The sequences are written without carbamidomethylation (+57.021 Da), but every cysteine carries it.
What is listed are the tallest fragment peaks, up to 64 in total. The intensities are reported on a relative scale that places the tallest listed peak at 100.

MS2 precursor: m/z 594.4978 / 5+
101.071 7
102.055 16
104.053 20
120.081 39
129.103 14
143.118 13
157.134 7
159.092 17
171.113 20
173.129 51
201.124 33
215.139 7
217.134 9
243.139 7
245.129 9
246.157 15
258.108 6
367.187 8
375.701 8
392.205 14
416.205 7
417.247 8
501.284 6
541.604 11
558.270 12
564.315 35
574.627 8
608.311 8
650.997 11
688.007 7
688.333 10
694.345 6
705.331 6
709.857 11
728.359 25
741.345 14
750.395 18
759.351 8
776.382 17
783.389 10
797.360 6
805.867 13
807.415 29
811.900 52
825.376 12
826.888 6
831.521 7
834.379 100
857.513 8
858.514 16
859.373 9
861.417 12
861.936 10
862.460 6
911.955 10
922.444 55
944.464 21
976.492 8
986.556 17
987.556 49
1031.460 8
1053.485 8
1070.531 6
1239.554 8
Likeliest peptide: AVCNLFALEGATVGFTYVKGHEDKDAR, high
Formula: C131H202N36O41S
Calculated mass: 2967.4549 Da
Cleavages seen: 11 of 26
Measured neutral mass: 2967.453 Da
Order not fixed by the main ion series: A1-V2, C3-L5, L8-E9, G10-A11, T16-D25, A26-R27
Matched peaks: 102.055 imm(E), 120.081 imm(F), 143.118 a2, 171.113 b2, 246.157 y2, 258.108 int. EGA, 541.604 y14(3+), 558.270 b5, 574.627 y15(3+), 608.311 y16(3+), 650.997 y18(3+), 705.331 b6, 709.857 y12(2+), 759.351 b7-NH3, 776.382 b7, 783.389 y13(2+), 811.900 y14(2+), 911.955 y16(2+)

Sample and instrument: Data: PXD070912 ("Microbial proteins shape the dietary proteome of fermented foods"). The sample: material: tempeh; extract: SDS lysate, S-Trap tryptic peptides. The proteins had been digested by trypsin. Spectra were recorded on Orbitrap Exploris 480 using HCD fragmentation.